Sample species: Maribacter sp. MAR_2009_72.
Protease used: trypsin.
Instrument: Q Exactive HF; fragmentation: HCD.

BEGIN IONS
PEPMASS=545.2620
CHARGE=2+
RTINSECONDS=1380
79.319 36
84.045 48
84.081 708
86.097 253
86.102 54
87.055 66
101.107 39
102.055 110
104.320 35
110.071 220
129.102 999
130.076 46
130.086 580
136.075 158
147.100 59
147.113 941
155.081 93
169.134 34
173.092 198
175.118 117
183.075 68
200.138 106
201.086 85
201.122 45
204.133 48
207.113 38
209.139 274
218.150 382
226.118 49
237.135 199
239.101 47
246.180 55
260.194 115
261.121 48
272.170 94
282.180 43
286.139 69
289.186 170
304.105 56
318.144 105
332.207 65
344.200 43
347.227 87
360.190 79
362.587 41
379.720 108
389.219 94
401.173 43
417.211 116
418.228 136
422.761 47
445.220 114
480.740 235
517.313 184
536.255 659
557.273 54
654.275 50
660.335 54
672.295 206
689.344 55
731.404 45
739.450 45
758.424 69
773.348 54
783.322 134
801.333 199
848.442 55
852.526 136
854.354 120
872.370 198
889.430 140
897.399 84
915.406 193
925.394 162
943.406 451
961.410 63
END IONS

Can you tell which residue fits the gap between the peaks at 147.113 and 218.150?
For a gap of 71.037, the match is alanine (A), with residue mass 71.037.

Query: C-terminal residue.
Lysine, written K.

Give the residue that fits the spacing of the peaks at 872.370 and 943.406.
The gap comes to 71.036. The residue that fits is alanine (A), residue mass 71.037.

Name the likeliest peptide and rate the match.
EAAERDEAAK
ID confidence: firm, 99%

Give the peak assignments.
y1 at 147.113 | y2 at 218.150 | y3 at 289.186 | y4 at 418.228 | y6 at 689.344 | y8 at 889.430 | y8(2+) at 445.220 | y9(2+) at 480.740 | b2 at 201.086 | b5 at 557.273 | b6 at 672.295 | b7 at 801.333 | b8 at 872.370 | b9 at 943.406 | y1-18 at 129.102 | y1-17 at 130.086 | y2-18 at 200.138 | y2-17 at 201.122 | b2-18 at 183.075 | b6-18 at 654.275 | b7-18 at 783.322 | b8-18 at 854.354 | b9-18 at 925.394 | a1 at 102.055 | a2 at 173.092 | precursor-18(2+) at 536.255 | int ERD at 401.173 | imm E-18 at 84.045 | imm K-17 at 84.081 | imm K at 101.107

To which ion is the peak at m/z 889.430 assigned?
m/z 889.430 is y8: the last 8 residues (AERDEAAK), charge 1+.

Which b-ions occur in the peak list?
b2, b5, b6, b7, b8 and b9.

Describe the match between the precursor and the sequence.
Compared with the calculated m/z (545.2622), the error amounts to -0.3 ppm.

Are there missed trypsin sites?
The peptide has 1, after R5.